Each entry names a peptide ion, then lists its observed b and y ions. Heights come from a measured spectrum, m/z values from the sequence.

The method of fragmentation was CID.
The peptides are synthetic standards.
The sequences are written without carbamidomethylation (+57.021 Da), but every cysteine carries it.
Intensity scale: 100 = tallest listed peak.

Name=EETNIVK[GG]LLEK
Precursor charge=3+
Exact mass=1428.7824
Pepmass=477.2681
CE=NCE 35
m/z 147.113, ab 3, annotation y1
m/z 251.665, ab 3, annotation y4 2+
m/z 259.092, ab 2, annotation b2
m/z 276.155, ab 16, annotation y2
m/z 372.734, ab 100, annotation y5 2+
m/z 389.239, ab 46, annotation y3
m/z 422.269, ab 49, annotation y6 2+
m/z 502.324, ab 29, annotation y4
m/z 535.832, ab 16, annotation y8 2+
m/z 577.824, ab 5, annotation b9 2+
m/z 586.356, ab 22, annotation y9 2+
m/z 587.267, ab 6, annotation b5
m/z 642.346, ab 2, annotation b10 2+
m/z 650.877, ab 3, annotation y10 2+
m/z 686.336, ab 2, annotation b6
m/z 744.461, ab 9, annotation y5
m/z 843.530, ab 1, annotation y6

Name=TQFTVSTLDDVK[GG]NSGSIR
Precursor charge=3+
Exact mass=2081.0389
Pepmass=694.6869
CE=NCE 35
m/z 230.114, ab 15, annotation b2
m/z 288.203, ab 1, annotation y2
m/z 375.235, ab 2, annotation y3
m/z 377.182, ab 6, annotation b3
m/z 432.257, ab 5, annotation y4
m/z 438.238, ab 5, annotation y7 2+
m/z 478.230, ab 3, annotation b4
m/z 487.773, ab 6, annotation y8 2+
m/z 519.289, ab 5, annotation y5
m/z 545.286, ab 3, annotation y9 2+
m/z 577.298, ab 4, annotation b5
m/z 602.799, ab 7, annotation y10 2+
m/z 633.331, ab 11, annotation y6
m/z 659.341, ab 6, annotation y11 2+
m/z 664.330, ab 3, annotation b6
m/z 709.865, ab 6, annotation y12 2+
m/z 753.381, ab 23, annotation y13 2+
m/z 765.378, ab 3, annotation b7
m/z 782.386, ab 1, annotation b13 2+
m/z 802.916, ab 12, annotation y14 2+
m/z 825.902, ab 2, annotation b14 2+
m/z 853.439, ab 50, annotation y15 2+
m/z 854.413, ab 9, annotation b15 2+
m/z 875.469, ab 6, annotation y7
m/z 897.929, ab 1, annotation b16 2+
m/z 926.974, ab 100, annotation y16 2+
m/z 954.471, ab 1, annotation b17 2+
m/z 974.538, ab 2, annotation y8
m/z 1089.565, ab 2, annotation y9
m/z 1108.516, ab 2, annotation b10
m/z 1204.592, ab 2, annotation y10

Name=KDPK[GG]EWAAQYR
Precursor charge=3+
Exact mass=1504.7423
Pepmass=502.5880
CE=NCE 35
m/z 175.119, ab 2, annotation y1
m/z 233.624, ab 1, annotation y3 2+
m/z 244.129, ab 16, annotation b2
m/z 269.143, ab 6, annotation y4 2+
m/z 292.164, ab 2, annotation b4 2+
m/z 304.661, ab 5, annotation y5 2+
m/z 338.182, ab 15, annotation y2
m/z 341.182, ab 5, annotation b3
m/z 356.685, ab 4, annotation b5 2+
m/z 397.701, ab 16, annotation y6 2+
m/z 449.725, ab 48, annotation b6 2+
m/z 462.222, ab 3, annotation y7 2+
m/z 466.241, ab 31, annotation y3
m/z 485.243, ab 81, annotation b7 2+
m/z 520.762, ab 11, annotation b8 2+
m/z 537.278, ab 100, annotation y4
m/z 583.320, ab 9, annotation b4
m/z 584.791, ab 9, annotation b9 2+
m/z 608.315, ab 65, annotation y5
m/z 631.817, ab 31, annotation y9 2+
m/z 666.323, ab 3, annotation b10 2+
m/z 689.331, ab 21, annotation y10 2+
m/z 712.362, ab 16, annotation b5
m/z 794.394, ab 10, annotation y6
m/z 898.442, ab 4, annotation b6
m/z 923.437, ab 2, annotation y7
m/z 969.479, ab 2, annotation b7

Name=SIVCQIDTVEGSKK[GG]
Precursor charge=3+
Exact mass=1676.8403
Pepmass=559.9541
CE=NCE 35
m/z 201.123, ab 44, annotation b2
m/z 261.156, ab 27, annotation y1
m/z 267.156, ab 4, annotation y4 2+
m/z 300.192, ab 21, annotation b3
m/z 331.677, ab 11, annotation y5 2+
m/z 381.211, ab 9, annotation y6 2+
m/z 389.251, ab 21, annotation y2
m/z 431.735, ab 11, annotation y7 2+
m/z 460.222, ab 35, annotation b4
m/z 476.283, ab 13, annotation y3
m/z 489.249, ab 19, annotation y8 2+
m/z 533.304, ab 88, annotation y4
m/z 545.791, ab 44, annotation y9 2+
m/z 588.281, ab 3, annotation b5
m/z 609.820, ab 20, annotation y10 2+
m/z 662.347, ab 86, annotation y5
m/z 689.835, ab 100, annotation y11 2+
m/z 701.365, ab 31, annotation b6
m/z 709.353, ab 20, annotation b13 2+
m/z 739.369, ab 2, annotation y12 2+
m/z 761.415, ab 4, annotation y6
m/z 795.911, ab 4, annotation y13 2+
m/z 816.392, ab 13, annotation b7
m/z 862.463, ab 5, annotation y7
m/z 917.440, ab 18, annotation b8
m/z 977.490, ab 2, annotation y8
m/z 1016.508, ab 4, annotation b9

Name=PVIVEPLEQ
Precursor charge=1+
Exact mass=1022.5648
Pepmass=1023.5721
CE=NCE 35
m/z 310.213, ab 4, annotation b3
m/z 409.281, ab 7, annotation b4
m/z 486.256, ab 69, annotation y4
m/z 538.324, ab 66, annotation b5
m/z 615.298, ab 12, annotation y5
m/z 635.376, ab 5, annotation b6
m/z 714.367, ab 7, annotation y6
m/z 748.460, ab 25, annotation b7
m/z 827.451, ab 6, annotation y7
m/z 877.503, ab 100, annotation b8

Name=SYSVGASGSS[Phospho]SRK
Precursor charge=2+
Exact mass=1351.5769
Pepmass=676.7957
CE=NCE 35
m/z 251.103, ab 28, annotation b2
m/z 303.214, ab 34, annotation y2
m/z 338.135, ab 35, annotation b3
m/z 351.153, ab 2, annotation y6 2+
m/z 390.246, ab 2, annotation y3
m/z 394.669, ab 3, annotation y7 2+
m/z 430.187, ab 3, annotation y8 2+
m/z 437.203, ab 9, annotation b4
m/z 458.698, ab 23, annotation y9 2+
m/z 494.225, ab 100, annotation b5
m/z 508.232, ab 34, annotation y10 2+
m/z 551.748, ab 97, annotation y11 2+
m/z 557.244, ab 7, annotation y4
m/z 565.262, ab 23, annotation b6
m/z 603.743, ab 92, annotation b12 2+
m/z 633.280, ab 24, annotation y12 2+
m/z 644.276, ab 88, annotation y5
m/z 652.294, ab 17, annotation b7
m/z 701.298, ab 40, annotation y6
m/z 709.315, ab 6, annotation b8
m/z 788.330, ab 78, annotation y7
m/z 796.347, ab 11, annotation b9
m/z 859.367, ab 25, annotation y8
m/z 916.388, ab 98, annotation y9
m/z 963.346, ab 2, annotation b10
m/z 1015.457, ab 12, annotation y10
m/z 1050.378, ab 6, annotation b11
m/z 1102.489, ab 8, annotation y11
m/z 1206.479, ab 24, annotation b12

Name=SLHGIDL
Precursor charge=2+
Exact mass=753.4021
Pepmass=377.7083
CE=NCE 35
m/z 132.102, ab 29, annotation y1
m/z 201.123, ab 8, annotation b2
m/z 247.129, ab 44, annotation y2
m/z 312.161, ab 18, annotation b6 2+
m/z 338.182, ab 4, annotation b3
m/z 360.213, ab 19, annotation y3
m/z 395.204, ab 3, annotation b4
m/z 508.288, ab 53, annotation b5
m/z 554.293, ab 4, annotation y5
m/z 623.315, ab 100, annotation b6